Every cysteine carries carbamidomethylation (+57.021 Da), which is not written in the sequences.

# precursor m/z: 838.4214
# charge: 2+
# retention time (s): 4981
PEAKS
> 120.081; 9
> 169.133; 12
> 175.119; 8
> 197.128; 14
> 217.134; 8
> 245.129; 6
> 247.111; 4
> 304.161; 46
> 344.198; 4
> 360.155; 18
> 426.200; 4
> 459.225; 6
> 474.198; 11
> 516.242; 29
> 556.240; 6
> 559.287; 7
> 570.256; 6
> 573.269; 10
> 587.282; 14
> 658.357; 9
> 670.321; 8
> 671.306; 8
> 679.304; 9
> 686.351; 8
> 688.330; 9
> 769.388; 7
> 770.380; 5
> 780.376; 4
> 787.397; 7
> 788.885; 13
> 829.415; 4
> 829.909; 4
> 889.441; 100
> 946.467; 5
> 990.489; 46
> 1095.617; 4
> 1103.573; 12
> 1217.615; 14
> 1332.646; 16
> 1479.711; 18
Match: VPFDNLTPLYPDER [confident]
Modifications: none | Monoisotopic mass: 1674.8253 Da | Error: +1.7 ppm | Bonds covered: 11 of 13 | Observed mass: 1674.828 Da | Order taken from the database: P8-L9, P11-D12
Assignments:
889.44 → y7
304.16 → y2
990.49 → y8
516.24 → y4
360.16 → internal PFD
1479.71 → y12
1332.65 → y11
587.28 → internal PFDNL
197.13 → b2
1217.62 → y10
788.89 → y13 2+
1103.57 → y9
169.13 → a2
474.20 → internal PFDN
573.27 → b5
679.30 → y5
688.33 → internal PFDNLT
120.08 → imm. F
658.36 → a6
217.13 → internal PF-CO
175.12 → y1
686.35 → b6
769.39 → b7-H2O
787.40 → b7
459.23 → b4
245.13 → internal PF
556.24 → b5-NH3
829.91 → prec-NH3 2+
344.20 → b3
780.38 → y13-NH3 2+
829.42 → prec-H2O 2+

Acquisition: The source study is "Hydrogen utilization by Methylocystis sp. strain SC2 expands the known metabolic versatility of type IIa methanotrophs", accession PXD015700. Taxonomy: Methylocystis hydrogenophila. Conditions of this sample: strain: SC2; material: cells. Proteolysis was carried out with trypsin. Analysis was carried out on Q Exactive.